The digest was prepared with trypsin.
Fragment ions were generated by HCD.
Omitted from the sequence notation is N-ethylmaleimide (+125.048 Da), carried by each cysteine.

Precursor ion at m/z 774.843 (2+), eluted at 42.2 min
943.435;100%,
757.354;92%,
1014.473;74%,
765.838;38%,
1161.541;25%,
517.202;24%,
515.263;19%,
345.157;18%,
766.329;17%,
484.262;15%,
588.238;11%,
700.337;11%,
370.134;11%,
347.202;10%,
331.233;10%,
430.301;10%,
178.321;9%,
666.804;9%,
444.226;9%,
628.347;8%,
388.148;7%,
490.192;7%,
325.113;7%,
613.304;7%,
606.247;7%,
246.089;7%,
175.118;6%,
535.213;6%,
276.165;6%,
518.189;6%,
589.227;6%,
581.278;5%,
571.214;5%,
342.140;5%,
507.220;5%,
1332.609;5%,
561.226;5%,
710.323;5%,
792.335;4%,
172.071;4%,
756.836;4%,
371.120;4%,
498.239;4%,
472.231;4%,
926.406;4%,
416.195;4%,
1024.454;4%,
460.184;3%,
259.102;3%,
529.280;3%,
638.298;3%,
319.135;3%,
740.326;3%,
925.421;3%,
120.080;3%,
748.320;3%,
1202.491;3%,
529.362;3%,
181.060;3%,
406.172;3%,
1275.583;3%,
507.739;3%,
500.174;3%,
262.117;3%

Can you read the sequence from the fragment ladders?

Precursor: m/z 774.843; charge: 2+; neutral mass: 1547.671 Da.

For the y series, read from the C-terminus and start from water plus a proton (19.018):
y1 175.118: +156.100 = R
y2 276.165: +101.047 = T
y3 347.202: +71.037 = A
y4 484.262: +137.060 = H
y5 613.304: +129.042 = E
y6 700.337: +87.033 = S
y7 757.354: +57.017 = G
y8 943.435: +186.081 = W
y9 1014.473: +71.038 = A
y10 1161.541: +147.068 = F
y11 1275.583: +114.042 = N
y12 1332.609: +57.026 = G
Beyond the last y ion, up to the whole peptide (MH+): 216.07 = a gap, perhaps D + T, or E + S

b series, read from the N-terminus, starting from a proton (1.007):
b? 388.148: +387.141 = residues left unassigned
b? 535.213: +147.065 = F
b? 606.247: +71.034 = A
b? 792.335: +186.088 = W
b? 1202.491: +410.156 = residues left unassigned
(MH+ - H2O) less the final b ion: 328.18 = residues left unassigned

The steps fix <gap 216.07>GNFAWGSEHATR, where a mass stands for residues that they leave open.

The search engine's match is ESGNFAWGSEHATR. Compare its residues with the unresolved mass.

ES accounts for the 216.07 gap (calc. 216.075).
The whole peptide comes to 1547.675 Da, against 1547.671 measured.

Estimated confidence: firm
Fragment matches: 943.44 y8, 757.35 y7, 1014.47 y9, 765.84 prec-H2O++, 1161.54 y10, 517.20 b5-H2O, 766.33 prec-NH3++, 484.26 y4, 588.24 b6-H2O, 700.34 y6, 370.13 b4-H2O, 347.20 y3, 666.80 y12++, 388.15 b4, 613.30 y5, 606.25 b6, 175.12 y1, 535.21 b5, 276.17 y2, 518.19 b5-NH3, 589.23 b6-NH3, 581.28 y10++, 507.22 a5, 1332.61 y12, 710.32 y13++, 792.34 b7, 172.07 int GN, 371.12 b4-NH3, 926.41 y8-NH3, 460.18 int WGSE, 259.10 int SGN, 638.30 y11++, 740.33 y7-NH3, 925.42 y8-H2O, 120.08 imm. F, 1202.49 b11, 406.17 int SGNF, 1275.58 y11, 507.74 y9++, 262.12 int NF